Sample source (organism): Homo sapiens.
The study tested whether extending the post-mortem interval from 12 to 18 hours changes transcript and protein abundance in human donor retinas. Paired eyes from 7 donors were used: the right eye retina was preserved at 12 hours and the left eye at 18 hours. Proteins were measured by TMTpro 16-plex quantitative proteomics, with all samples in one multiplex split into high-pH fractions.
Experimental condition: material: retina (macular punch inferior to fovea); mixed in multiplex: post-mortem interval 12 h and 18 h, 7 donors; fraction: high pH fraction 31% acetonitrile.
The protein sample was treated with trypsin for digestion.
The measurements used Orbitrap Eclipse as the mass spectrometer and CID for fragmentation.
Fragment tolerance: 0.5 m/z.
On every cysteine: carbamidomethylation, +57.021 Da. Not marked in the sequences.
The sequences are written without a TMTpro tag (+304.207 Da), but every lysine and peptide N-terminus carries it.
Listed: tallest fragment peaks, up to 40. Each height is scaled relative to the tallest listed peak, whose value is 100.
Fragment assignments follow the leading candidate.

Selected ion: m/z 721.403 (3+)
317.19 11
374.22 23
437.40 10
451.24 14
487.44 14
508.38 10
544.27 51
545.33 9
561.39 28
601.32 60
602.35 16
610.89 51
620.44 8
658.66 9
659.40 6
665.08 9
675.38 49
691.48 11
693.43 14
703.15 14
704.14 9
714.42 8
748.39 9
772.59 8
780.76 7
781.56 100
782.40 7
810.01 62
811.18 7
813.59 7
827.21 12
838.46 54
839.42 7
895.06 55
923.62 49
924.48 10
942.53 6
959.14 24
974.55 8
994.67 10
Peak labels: 317.19: y3 +AAR; 374.22: y4 +G; 487.44: y5 +L; 544.27: y6 +G; 601.32: y7 +G; 714.42: y8 +I; 813.59: y9 +V; 942.53: y10 +E; 659.40: y13^2 +EFV; 620.44: b3 +LAM; 691.48: b4 +A; 748.39: b5 +G; 974.55: b7 +PE; 610.89: b9^2 +FV; 675.38: b10^2 +E; 781.56: b12^2 +VI; 810.01: b13^2 +G; 838.46: b14^2 +G; 895.06: b15^2 +L; 923.62: b16^2 +G; 959.14: b17^2 +A; 994.67: b18^2 +A; 545.33: y6+i
Proposed peptide: LAMAGPEFVEVIGGLGAAR
ID confidence: very strong
Modifications: only the fixed ones | Formula: C91[13C]7H161N23[15N]2O27S | Matched intensity: 78% | Bonds covered: 15 of 18 | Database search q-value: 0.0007 | From protein: Mitochondrial inner membrane m-AAA protease component paraplegin (SPG7, Q9UQ90) | Neutral mass: 2161.187 Da | Cleavage: one end was not made by the enzyme | Residues the ladder does not order: L1-M3, F8-V9